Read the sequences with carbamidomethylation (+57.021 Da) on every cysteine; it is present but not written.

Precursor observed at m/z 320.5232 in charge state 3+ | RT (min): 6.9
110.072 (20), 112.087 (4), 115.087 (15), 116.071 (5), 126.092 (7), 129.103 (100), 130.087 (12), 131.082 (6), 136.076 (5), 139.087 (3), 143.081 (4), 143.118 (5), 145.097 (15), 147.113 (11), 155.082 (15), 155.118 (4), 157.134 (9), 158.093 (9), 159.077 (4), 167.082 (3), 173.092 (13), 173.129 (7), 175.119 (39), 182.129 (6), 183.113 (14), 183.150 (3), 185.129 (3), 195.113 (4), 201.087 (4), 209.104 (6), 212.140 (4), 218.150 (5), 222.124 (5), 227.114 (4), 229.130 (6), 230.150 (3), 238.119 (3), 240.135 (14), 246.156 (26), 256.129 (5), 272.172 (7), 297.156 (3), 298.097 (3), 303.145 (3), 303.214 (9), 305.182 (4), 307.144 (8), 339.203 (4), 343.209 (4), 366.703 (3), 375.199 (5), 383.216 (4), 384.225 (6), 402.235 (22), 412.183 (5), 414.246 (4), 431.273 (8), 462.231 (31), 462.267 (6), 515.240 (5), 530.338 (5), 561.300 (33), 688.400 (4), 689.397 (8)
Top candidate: LASGTKPSAK
Certainty: probable
Precursor mass error: +3.1 ppm | Intensity explained: 28% | Bonds covered: 6 of 9 | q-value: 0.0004 | Measured neutral mass: 958.548 Da | Residues whose order the peaks leave open: L1-A2, G4-K6
Peaks accounted for: 129.103 y1-18; 130.087 y1-17; 147.113 y1; 157.134 a2; 185.129 b2; 218.150 y2; 305.182 y3; 384.225 y4-18; 402.235 y4; 688.400 y7

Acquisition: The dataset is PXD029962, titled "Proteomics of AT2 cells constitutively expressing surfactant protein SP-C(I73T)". The sample was sourced from Mus musculus. Sample conditions: strain: C57BL/6J; material: isolated lung alveolar type 2 cells; genotype: wild type (WT/CreERT). The proteins were cleaved with trypsin. Acquisition: HCD on Q Exactive HF.